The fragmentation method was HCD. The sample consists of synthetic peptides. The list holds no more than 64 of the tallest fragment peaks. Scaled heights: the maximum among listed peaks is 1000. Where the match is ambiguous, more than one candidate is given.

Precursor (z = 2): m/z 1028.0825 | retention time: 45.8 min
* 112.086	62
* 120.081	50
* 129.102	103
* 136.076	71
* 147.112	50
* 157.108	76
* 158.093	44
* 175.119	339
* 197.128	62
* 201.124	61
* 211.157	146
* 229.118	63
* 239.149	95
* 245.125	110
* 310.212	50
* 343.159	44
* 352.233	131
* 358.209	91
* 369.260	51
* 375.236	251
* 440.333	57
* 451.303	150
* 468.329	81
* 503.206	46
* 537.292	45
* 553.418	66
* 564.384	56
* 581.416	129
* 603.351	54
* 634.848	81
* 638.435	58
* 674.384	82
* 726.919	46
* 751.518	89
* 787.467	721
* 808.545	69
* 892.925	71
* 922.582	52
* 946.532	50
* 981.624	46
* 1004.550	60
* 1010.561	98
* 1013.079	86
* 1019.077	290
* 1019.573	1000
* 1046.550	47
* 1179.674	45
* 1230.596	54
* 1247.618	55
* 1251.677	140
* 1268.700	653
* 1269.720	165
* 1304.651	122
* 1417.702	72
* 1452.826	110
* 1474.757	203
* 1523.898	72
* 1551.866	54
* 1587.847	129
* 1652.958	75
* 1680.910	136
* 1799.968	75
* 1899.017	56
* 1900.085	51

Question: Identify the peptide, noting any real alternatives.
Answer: {"RVLVIGLGNSGSDIAVELSR": "confident"}

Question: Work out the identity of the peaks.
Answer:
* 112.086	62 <imm. R-NH3>
* 120.081	50 <unassigned>
* 129.102	103 <unassigned>
* 136.076	71 <unassigned>
* 147.112	50 <unassigned>
* 157.108	76 <y1-H2O>
* 158.093	44 <y1-NH3>
* 175.119	339 <y1>
* 197.128	62 <unassigned>
* 201.124	61 <int(LS)>
* 211.157	146 <unassigned>
* 229.118	63 <int(DI)>
* 239.149	95 <b2-NH3>
* 245.125	110 <y2-NH3>
* 310.212	50 <unassigned>
* 343.159	44 <unassigned>
* 352.233	131 <b3-NH3>
* 358.209	91 <y3-NH3>
* 369.260	51 <b3>
* 375.236	251 <y3>
* 440.333	57 <a4>
* 451.303	150 <b4-NH3>
* 468.329	81 <b4>
* 503.206	46 <unassigned>
* 537.292	45 <unassigned>
* 553.418	66 <a5>
* 564.384	56 <b5-NH3>
* 581.416	129 <b5>
* 603.351	54 <y5>
* 634.848	81 <b13++>
* 638.435	58 <b6>
* 674.384	82 <y6>
* 726.919	46 <b15++>
* 751.518	89 <b7>
* 787.467	721 <y7>
* 808.545	69 <b8>
* 892.925	71 <unassigned>
* 922.582	52 <b9>
* 946.532	50 <unassigned>
* 981.624	46 <unassigned>
* 1004.550	60 <unassigned>
* 1010.561	98 <unassigned>
* 1013.079	86 <unassigned>
* 1019.077	290 <parent-H2O++>
* 1019.573	1000 <parent-NH3++>
* 1046.550	47 <y10>
* 1179.674	45 <unassigned>
* 1230.596	54 <y12-NH3>
* 1247.618	55 <y12>
* 1251.677	140 <b13-NH3>
* 1268.700	653 <b13>
* 1269.720	165 <unassigned>
* 1304.651	122 <y13>
* 1417.702	72 <y14>
* 1452.826	110 <b15>
* 1474.757	203 <y15>
* 1523.898	72 <a16>
* 1551.866	54 <b16>
* 1587.847	129 <y16>
* 1652.958	75 <unassigned>
* 1680.910	136 <b17>
* 1799.968	75 <y18>
* 1899.017	56 <y19>
* 1900.085	51 <unassigned>

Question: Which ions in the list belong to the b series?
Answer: b3, b4, b5, b6, b7, b8, b9, b13, b15, b16 and b17.

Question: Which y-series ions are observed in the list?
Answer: y1, y3, y5, y6, y7, y10, y12, y13, y14, y15, y16, y18 and y19.

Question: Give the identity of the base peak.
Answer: The identity of the m/z 1019.573 peak is parent-NH3++: the whole peptide after loss of ammonia.